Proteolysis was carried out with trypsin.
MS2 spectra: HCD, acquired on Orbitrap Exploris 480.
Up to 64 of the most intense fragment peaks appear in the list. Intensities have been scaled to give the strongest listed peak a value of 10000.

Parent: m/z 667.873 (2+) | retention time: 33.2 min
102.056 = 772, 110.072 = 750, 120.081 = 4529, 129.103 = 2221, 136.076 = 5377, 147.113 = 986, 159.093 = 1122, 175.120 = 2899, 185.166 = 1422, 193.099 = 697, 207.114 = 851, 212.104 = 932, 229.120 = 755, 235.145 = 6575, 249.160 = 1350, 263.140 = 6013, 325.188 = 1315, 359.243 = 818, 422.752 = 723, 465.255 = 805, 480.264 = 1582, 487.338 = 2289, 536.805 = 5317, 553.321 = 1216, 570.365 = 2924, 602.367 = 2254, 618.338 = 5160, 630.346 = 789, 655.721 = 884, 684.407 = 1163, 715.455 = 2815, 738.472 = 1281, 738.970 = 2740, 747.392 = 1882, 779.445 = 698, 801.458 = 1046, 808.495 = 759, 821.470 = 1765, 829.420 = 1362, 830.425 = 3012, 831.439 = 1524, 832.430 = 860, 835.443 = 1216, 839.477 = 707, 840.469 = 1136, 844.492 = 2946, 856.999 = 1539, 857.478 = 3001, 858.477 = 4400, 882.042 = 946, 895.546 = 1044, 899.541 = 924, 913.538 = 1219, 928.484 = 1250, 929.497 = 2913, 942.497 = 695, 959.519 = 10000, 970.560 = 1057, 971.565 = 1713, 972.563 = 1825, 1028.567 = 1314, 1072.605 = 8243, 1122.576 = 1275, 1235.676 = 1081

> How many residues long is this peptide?
Length: 11 residues.

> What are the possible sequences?
VYIDEIDKIAR (prob. 0.99)

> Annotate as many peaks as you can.
102.06 E immonium | 136.08 Y immonium | 175.12 y1 | 229.12 int. ID | 235.15 a2 | 263.14 b2 | 359.24 y3 | 422.75 y7^2+ | 480.26 y8^2+ | 487.34 y4 | 536.81 y9^2+ | 602.37 y5 | 618.34 y10^2+ | 715.46 y6 | 844.49 y7 | 942.50 y8-NH3 | 959.52 y8 | 1072.61 y9 | 1235.68 y10

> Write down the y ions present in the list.
y1, y3, y4, y5, y6, y7, y8, y9 and y10.

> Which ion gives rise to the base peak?
That peak, m/z 959.519, is y8: the last 8 residues (DEIDKIAR), charge 1+.

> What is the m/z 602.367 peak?
Identity of m/z 602.367: y5 - the last 5 residues (DKIAR), charge 1+.

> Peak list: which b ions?
b2.